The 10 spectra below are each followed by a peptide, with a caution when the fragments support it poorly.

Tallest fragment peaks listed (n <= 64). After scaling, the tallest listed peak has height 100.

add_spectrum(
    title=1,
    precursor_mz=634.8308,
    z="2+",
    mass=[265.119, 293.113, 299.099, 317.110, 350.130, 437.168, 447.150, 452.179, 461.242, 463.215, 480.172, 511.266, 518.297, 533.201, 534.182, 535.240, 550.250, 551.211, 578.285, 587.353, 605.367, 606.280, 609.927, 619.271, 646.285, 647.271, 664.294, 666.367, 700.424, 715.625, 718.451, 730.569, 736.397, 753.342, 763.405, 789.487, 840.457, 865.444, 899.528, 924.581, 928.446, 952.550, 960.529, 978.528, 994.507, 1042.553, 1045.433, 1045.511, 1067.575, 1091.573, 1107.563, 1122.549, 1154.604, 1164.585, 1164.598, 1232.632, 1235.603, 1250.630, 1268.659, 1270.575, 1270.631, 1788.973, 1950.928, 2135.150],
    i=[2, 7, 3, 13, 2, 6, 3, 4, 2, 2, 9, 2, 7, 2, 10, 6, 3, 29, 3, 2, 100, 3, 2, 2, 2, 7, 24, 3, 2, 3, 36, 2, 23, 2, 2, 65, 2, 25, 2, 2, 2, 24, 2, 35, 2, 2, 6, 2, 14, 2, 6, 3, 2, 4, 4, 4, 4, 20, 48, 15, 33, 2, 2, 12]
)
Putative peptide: NSDYAIPK(hib)FK (85%)
Modifications: hydroxyisobutyrylation on K8
Molecular formula: C59H89N13O18
Precursor mass error: +1.7 ppm
Bonds covered: 7 of 9
Peaks accounted for:
299.099	b3-H2O
317.110	b3
437.168	int. SDYA
452.179	a4
480.172	b4
533.201	b5-H2O
534.182	b5-NH3
551.211	b5
587.353	y4-H2O
605.367	y4
646.285	b6-H2O
647.271	b6-NH3
664.294	b6
718.451	y5
789.487	y6
952.550	y7
1067.575	y8
1122.549	b9
1154.604	y9
1268.659	parent

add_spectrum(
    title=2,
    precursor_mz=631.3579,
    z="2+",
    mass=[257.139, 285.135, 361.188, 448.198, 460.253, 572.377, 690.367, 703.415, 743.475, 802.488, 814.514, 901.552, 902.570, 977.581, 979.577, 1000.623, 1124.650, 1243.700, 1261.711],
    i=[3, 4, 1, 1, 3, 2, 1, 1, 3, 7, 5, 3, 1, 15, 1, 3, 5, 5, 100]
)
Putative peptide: HFYALLK(hib)QR (85%)
Modifications: hydroxyisobutyrylation on K7
Molecular formula: C60H92N16O14
Precursor mass error: +2.7 ppm
Bonds covered: 4 of 8
Peaks accounted for:
257.139	a2
285.135	b2
448.198	b3
743.475	y5
814.514	y6
977.581	y7
1124.650	y8
1261.711	parent

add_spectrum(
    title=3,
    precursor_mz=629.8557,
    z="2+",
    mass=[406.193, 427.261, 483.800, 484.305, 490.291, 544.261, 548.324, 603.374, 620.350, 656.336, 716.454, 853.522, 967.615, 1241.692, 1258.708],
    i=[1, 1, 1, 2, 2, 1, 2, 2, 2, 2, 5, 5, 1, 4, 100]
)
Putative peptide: YEIHLIK(hib)EK (80%); alternatively YEIHLIKEK(hib) (5%)
These differ only in where the modification sits.
Peaks accounted for for the first candidate:
406.193	b3
427.261	y6^2+
483.800	y7^2+
490.291	y3
548.324	y8^2+
603.374	y4
656.336	b5
716.454	y5
853.522	y6
1258.708	parent

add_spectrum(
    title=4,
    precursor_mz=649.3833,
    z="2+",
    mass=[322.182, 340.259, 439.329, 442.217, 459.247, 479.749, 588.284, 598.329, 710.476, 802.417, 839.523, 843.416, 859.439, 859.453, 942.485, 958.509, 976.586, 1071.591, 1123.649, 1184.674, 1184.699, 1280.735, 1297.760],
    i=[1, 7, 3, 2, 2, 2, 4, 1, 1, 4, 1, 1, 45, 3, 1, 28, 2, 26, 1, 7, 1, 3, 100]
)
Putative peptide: LLLVGK(hib)EHFR (90%)
Modifications: hydroxyisobutyrylation on K6
Molecular formula: C61H100N16O15
Precursor mass error: -2.6 ppm
Bonds covered: 9 of 9
Peaks accounted for:
322.182	y2
340.259	b3
439.329	b4
442.217	y3-NH3
459.247	y3
588.284	y4
710.476	b6
802.417	y5
839.523	b7
859.439	y6
958.509	y7
976.586	b8
1071.591	y8
1123.649	b9
1184.674	y9
1297.760	parent

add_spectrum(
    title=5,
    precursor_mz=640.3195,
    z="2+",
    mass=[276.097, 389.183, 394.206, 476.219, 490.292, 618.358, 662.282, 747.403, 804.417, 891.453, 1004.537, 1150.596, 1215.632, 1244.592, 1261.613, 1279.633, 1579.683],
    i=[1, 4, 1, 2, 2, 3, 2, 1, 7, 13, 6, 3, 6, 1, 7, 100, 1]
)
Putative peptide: M(ox)QLSGEGAK(hib)TR (85%)
Modifications: oxidation on M1 and hydroxyisobutyrylation on K9
Molecular formula: C51H90N16O20S
Precursor mass error: +0.5 ppm
Bonds covered: 6 of 10
Peaks accounted for:
276.097	b2
389.183	b3
394.206	y7-NH3^2+
476.219	b4
490.292	y3
618.358	y5
662.282	b6
747.403	y6
804.417	y7
891.453	y8
1004.537	y9
1279.633	parent

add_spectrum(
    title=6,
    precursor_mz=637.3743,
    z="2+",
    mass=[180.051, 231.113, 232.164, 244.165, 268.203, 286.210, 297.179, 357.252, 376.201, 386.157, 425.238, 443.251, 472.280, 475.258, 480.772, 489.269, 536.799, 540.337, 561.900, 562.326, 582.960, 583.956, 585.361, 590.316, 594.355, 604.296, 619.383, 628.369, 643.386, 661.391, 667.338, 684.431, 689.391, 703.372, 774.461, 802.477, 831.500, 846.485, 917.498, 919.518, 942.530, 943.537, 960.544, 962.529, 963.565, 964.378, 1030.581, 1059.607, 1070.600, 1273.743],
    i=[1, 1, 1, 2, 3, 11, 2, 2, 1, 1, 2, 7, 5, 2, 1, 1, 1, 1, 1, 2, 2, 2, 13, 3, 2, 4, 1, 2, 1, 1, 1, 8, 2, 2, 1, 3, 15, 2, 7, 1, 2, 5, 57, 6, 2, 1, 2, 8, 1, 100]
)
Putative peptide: K(hib)VEFVLDLPK (90%)
Modifications: hydroxyisobutyrylation on K1
Molecular formula: C61H100N12O17
Precursor mass error: +0.9 ppm
Bonds covered: 8 of 9
Peaks accounted for:
244.165	y2
286.210	a2
297.179	b2-NH3
357.252	y3
425.238	b3-H2O
443.251	b3
472.280	y4
475.258	int. VEFV
480.772	y8^2+
489.269	int. EFVL
562.326	a4
585.361	y5
590.316	b4
628.369	parent-H2O^2+
661.391	a5
684.431	y6
689.391	b5
802.477	b6
831.500	y7
917.498	b7
942.530	y8-H2O
960.544	y8
1030.581	b8
1059.607	y9
1273.743	parent

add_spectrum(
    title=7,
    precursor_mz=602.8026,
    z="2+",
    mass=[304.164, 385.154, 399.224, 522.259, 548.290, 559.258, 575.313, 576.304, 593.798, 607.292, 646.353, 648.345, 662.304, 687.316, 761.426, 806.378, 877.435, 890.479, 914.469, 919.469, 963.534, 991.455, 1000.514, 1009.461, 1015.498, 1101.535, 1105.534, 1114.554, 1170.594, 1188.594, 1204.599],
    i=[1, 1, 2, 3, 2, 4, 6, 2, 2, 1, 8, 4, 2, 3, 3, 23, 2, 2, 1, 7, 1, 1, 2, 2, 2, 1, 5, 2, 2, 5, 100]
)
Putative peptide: VGELC(cam)AGK(hib)ER (90%)
Modifications: carbamidomethylation on C5 and hydroxyisobutyrylation on K8
Molecular formula: C49H85N15O18S
Precursor mass error: -0.9 ppm
Bonds covered: 7 of 9
Peaks accounted for:
304.164	y2
399.224	b4
559.258	b5
575.313	y4
593.798	parent-H2O^2+
646.353	y5
687.316	b7
806.378	y6
919.469	y7
1105.534	y9
1204.599	parent

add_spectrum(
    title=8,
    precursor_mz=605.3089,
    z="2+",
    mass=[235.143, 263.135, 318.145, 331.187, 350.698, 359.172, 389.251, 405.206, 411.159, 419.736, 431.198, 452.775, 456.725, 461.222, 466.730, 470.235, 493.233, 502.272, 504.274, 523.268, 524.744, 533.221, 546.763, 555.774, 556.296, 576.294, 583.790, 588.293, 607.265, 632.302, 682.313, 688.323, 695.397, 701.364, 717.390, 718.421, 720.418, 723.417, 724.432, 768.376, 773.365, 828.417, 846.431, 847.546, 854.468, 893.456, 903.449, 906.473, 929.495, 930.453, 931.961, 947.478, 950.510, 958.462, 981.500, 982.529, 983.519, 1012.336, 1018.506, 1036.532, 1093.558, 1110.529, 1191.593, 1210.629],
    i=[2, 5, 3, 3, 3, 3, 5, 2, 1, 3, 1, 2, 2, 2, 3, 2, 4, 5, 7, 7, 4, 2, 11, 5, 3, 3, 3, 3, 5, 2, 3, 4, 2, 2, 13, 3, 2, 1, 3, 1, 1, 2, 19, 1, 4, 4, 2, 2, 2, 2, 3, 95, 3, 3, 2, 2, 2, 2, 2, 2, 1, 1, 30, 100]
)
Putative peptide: VYTENVDK(hib)R (90%)
Modifications: hydroxyisobutyrylation on K8
Molecular formula: C52H84N14O19
Precursor mass error: -0.4 ppm
Bonds covered: 7 of 8
Peaks accounted for:
235.143	a2
263.135	b2
389.251	y2
493.233	b4
504.274	y3
546.763	y8-H2O^2+
555.774	y8^2+
607.265	b5
688.323	b6-H2O
717.390	y5
828.417	y6-H2O
846.431	y6
930.453	y7-NH3
947.478	y7
1110.529	y8

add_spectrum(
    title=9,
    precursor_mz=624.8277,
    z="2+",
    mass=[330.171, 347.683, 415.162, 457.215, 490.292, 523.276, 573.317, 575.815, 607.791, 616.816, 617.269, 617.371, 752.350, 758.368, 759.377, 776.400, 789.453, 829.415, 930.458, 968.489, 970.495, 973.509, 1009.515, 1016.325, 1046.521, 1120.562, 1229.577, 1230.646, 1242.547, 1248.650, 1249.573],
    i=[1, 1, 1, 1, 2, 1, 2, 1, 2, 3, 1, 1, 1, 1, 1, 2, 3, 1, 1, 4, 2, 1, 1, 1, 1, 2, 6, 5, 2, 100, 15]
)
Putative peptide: KDTDWLK(hib)EK (40%)
Peaks accounted for:
490.292	y3
759.377	b6
789.453	y5
973.509	b7
1120.562	y8

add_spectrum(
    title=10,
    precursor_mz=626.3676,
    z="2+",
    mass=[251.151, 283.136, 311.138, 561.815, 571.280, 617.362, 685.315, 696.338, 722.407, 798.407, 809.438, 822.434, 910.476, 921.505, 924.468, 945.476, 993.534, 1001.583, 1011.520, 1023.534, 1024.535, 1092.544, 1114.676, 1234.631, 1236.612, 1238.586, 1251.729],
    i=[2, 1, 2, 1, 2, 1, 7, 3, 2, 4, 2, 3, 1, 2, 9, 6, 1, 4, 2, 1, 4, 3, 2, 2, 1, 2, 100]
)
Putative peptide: HLDLK(hib)EVALK (40%)
Peaks accounted for:
251.151	b2
617.362	parent-H2O^2+
822.434	b6
921.505	b7
1001.583	y8
1114.676	y9
1251.729	parent

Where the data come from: Sample organism: Mus musculus. Proteolysis: trypsin. Instrument = timsTOF Pro. Multiply charged fragments may be listed at their singly charged m/z, since the data were charge-deconvoluted.